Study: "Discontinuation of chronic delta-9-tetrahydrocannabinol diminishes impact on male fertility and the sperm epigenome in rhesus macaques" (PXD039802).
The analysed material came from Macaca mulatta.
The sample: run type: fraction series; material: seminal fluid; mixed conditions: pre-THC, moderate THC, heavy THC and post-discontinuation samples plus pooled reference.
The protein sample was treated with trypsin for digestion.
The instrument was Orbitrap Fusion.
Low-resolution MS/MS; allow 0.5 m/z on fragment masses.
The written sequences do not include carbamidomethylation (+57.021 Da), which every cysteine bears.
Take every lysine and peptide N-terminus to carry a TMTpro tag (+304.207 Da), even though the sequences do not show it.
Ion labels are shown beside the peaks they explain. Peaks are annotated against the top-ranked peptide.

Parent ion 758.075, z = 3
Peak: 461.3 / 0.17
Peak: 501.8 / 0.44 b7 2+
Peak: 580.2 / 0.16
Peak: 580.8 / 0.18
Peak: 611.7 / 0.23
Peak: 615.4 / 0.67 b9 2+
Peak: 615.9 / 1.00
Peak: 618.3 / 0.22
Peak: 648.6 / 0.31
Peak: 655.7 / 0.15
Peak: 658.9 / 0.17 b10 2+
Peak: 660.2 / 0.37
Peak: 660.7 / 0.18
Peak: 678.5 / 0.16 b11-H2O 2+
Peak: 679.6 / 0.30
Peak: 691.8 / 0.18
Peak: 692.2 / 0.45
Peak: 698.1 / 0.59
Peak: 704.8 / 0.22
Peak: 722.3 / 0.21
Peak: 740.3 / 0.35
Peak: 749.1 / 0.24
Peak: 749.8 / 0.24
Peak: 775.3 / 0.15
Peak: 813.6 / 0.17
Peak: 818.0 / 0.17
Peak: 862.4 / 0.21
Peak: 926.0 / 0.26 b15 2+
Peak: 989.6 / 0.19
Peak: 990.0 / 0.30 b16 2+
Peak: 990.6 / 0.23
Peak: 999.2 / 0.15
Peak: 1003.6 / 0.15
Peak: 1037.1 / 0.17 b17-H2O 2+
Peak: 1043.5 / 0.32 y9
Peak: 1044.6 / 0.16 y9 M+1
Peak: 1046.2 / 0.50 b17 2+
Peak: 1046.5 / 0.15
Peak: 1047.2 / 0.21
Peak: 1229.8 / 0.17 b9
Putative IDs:
1) TAALQNVNISGSFELQLY (60%)